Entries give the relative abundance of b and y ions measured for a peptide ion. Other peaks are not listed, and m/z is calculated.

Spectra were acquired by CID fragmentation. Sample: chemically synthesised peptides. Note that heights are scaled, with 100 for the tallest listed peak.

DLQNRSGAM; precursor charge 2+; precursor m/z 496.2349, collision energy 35
<pre>
m/z=150.058 I=18 ann=y1
m/z=221.095 I=11 ann=y2
m/z=229.118 I=24 ann=b2
m/z=278.117 I=8 ann=y3
m/z=318.150 I=1 ann=y6++
m/z=357.177 I=16 ann=b3
m/z=357.680 I=5 ann=b6++
m/z=365.149 I=38 ann=y4
m/z=382.179 I=85 ann=y7++
m/z=386.191 I=1 ann=b7++
m/z=421.709 I=49 ann=b8++
m/z=438.721 I=14 ann=y8++
m/z=471.220 I=9 ann=b4
m/z=521.250 I=15 ann=y5
m/z=627.321 I=59 ann=b5
m/z=635.293 I=67 ann=y6
m/z=714.353 I=21 ann=b6
m/z=763.352 I=49 ann=y7
m/z=771.374 I=22 ann=b7
m/z=842.411 I=100 ann=b8
</pre>

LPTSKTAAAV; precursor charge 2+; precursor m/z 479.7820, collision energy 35
<pre>
m/z=189.123 I=5 ann=y2
m/z=211.144 I=10 ann=b2
m/z=260.160 I=1 ann=y3
m/z=312.192 I=2 ann=b3
m/z=374.714 I=3 ann=y8++
m/z=385.724 I=2 ann=b8++
m/z=399.224 I=2 ann=b4
m/z=421.243 I=19 ann=b9++
m/z=423.240 I=100 ann=y9++
m/z=527.319 I=2 ann=b5
m/z=560.340 I=4 ann=y6
m/z=647.372 I=8 ann=y7
m/z=699.404 I=3 ann=b7
m/z=748.420 I=26 ann=y8
m/z=770.441 I=8 ann=b8
m/z=841.478 I=10 ann=b9
m/z=845.473 I=5 ann=y9
</pre>

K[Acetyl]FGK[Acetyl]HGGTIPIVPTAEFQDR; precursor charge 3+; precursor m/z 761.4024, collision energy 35
<pre>
m/z=449.233 I=1 ann=b8++
m/z=482.230 I=35 ann=y8++
m/z=505.775 I=19 ann=b9++
m/z=531.764 I=8 ann=y9++
m/z=545.308 I=4 ann=b4
m/z=554.301 I=4 ann=b10++
m/z=565.273 I=5 ann=y4
m/z=610.843 I=24 ann=b11++
m/z=636.833 I=76 ann=y11++
m/z=660.377 I=76 ann=b12++
m/z=693.375 I=2 ann=y12++
m/z=694.315 I=5 ann=y5
m/z=708.904 I=4 ann=b13++
m/z=739.389 I=1 ann=b6
m/z=743.899 I=5 ann=y13++
m/z=765.353 I=1 ann=y6
m/z=794.946 I=2 ann=b15++
m/z=796.410 I=1 ann=b7
m/z=859.467 I=3 ann=b16++
m/z=866.400 I=5 ann=y7
m/z=897.458 I=2 ann=b8
m/z=963.453 I=100 ann=y8
m/z=997.031 I=1 ann=b18++
m/z=1010.542 I=38 ann=b9
m/z=1054.544 I=2 ann=b19++
m/z=1062.521 I=11 ann=y9
m/z=1175.605 I=2 ann=y10
m/z=1220.679 I=4 ann=b11
m/z=1272.658 I=18 ann=y11
m/z=1319.747 I=20 ann=b12
</pre>

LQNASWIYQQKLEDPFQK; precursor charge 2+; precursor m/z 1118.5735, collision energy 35
<pre>
m/z=422.240 I=2 ann=y3
m/z=427.230 I=1 ann=b4
m/z=519.293 I=77 ann=y4
m/z=634.320 I=10 ann=y5
m/z=700.341 I=3 ann=b6
m/z=763.362 I=7 ann=y6
m/z=813.425 I=3 ann=b7
m/z=859.431 I=2 ann=b14++
m/z=861.946 I=2 ann=y13++
m/z=876.446 I=12 ann=y7
m/z=905.462 I=13 ann=y14++
m/z=940.981 I=6 ann=y15++
m/z=976.489 I=3 ann=b8
m/z=981.491 I=2 ann=b16++
m/z=998.002 I=19 ann=y16++
m/z=1004.541 I=11 ann=y8
m/z=1045.521 I=8 ann=b17++
m/z=1062.031 I=3 ann=y17++
m/z=1104.547 I=3 ann=b9
m/z=1132.600 I=3 ann=y9
m/z=1232.606 I=5 ann=b10
m/z=1260.658 I=9 ann=y10
m/z=1360.701 I=3 ann=b11
m/z=1423.722 I=37 ann=y11
m/z=1473.785 I=9 ann=b12
m/z=1536.806 I=18 ann=y12
m/z=1602.828 I=18 ann=b13
m/z=1717.854 I=100 ann=b14
m/z=1722.885 I=8 ann=y13
m/z=1809.917 I=6 ann=y14
m/z=1961.976 I=3 ann=b16
m/z=1994.997 I=2 ann=y16
</pre>

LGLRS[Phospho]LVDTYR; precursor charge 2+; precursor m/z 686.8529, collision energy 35
<pre>
m/z=284.197 I=2 ann=b3
m/z=327.166 I=1 ann=y5++
m/z=338.182 I=6 ann=y2
m/z=360.694 I=2 ann=b6++
m/z=410.228 I=2 ann=b7++
m/z=439.230 I=100 ann=y3
m/z=440.298 I=22 ann=b4
m/z=518.265 I=2 ann=b9++
m/z=545.258 I=3 ann=y8++
m/z=554.257 I=25 ann=y4
m/z=599.797 I=1 ann=b10++
m/z=601.800 I=11 ann=y9++
m/z=607.296 I=7 ann=b5
m/z=630.311 I=34 ann=y10++
m/z=653.325 I=12 ann=y5
m/z=766.409 I=17 ann=y6
m/z=819.449 I=16 ann=b7
m/z=933.408 I=6 ann=y7
m/z=934.476 I=52 ann=b8
m/z=1035.523 I=2 ann=b9
m/z=1198.587 I=3 ann=b10
</pre>

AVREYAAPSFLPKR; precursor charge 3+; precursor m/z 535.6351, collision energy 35
<pre>
m/z=175.119 I=3 ann=y1
m/z=200.637 I=1 ann=y3++
m/z=257.179 I=2 ann=y4++
m/z=303.214 I=1 ann=y2
m/z=327.214 I=2 ann=b3
m/z=330.713 I=5 ann=y5++
m/z=345.682 I=4 ann=b6++
m/z=374.229 I=3 ann=y6++
m/z=381.201 I=2 ann=b7++
m/z=400.267 I=49 ann=y3
m/z=422.756 I=100 ann=y7++
m/z=429.727 I=6 ann=b8++
m/z=456.257 I=3 ann=b4
m/z=458.274 I=8 ann=y8++
m/z=473.243 I=5 ann=b9++
m/z=493.793 I=1 ann=y9++
m/z=513.351 I=20 ann=y4
m/z=546.777 I=3 ann=b10++
m/z=603.319 I=21 ann=b11++
m/z=619.320 I=2 ann=b5
m/z=639.846 I=2 ann=y11++
m/z=660.419 I=23 ann=y5
m/z=690.357 I=22 ann=b6
m/z=717.896 I=2 ann=y12++
m/z=747.451 I=22 ann=y6
m/z=761.394 I=96 ann=b7
m/z=844.504 I=28 ann=y7
m/z=915.541 I=1 ann=y8
m/z=945.479 I=5 ann=b9
m/z=1092.547 I=6 ann=b10
m/z=1205.631 I=1 ann=b11
</pre>

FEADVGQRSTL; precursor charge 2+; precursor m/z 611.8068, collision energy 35
<pre>
m/z=233.150 I=6 ann=y2
m/z=277.118 I=37 ann=b2
m/z=302.674 I=2 ann=y5++
m/z=320.182 I=2 ann=y3
m/z=348.155 I=12 ann=b3
m/z=452.220 I=4 ann=b8++
m/z=463.182 I=23 ann=b4
m/z=473.751 I=11 ann=y9++
m/z=476.283 I=17 ann=y4
m/z=495.736 I=6 ann=b9++
m/z=538.273 I=4 ann=y10++
m/z=546.259 I=48 ann=b10++
m/z=562.251 I=37 ann=b5
m/z=604.341 I=10 ann=y5
m/z=661.363 I=100 ann=y6
m/z=747.331 I=8 ann=b7
m/z=760.431 I=28 ann=y7
m/z=875.458 I=20 ann=y8
m/z=903.432 I=12 ann=b8
m/z=946.495 I=48 ann=y9
m/z=990.464 I=11 ann=b9
m/z=1091.512 I=2 ann=b10
</pre>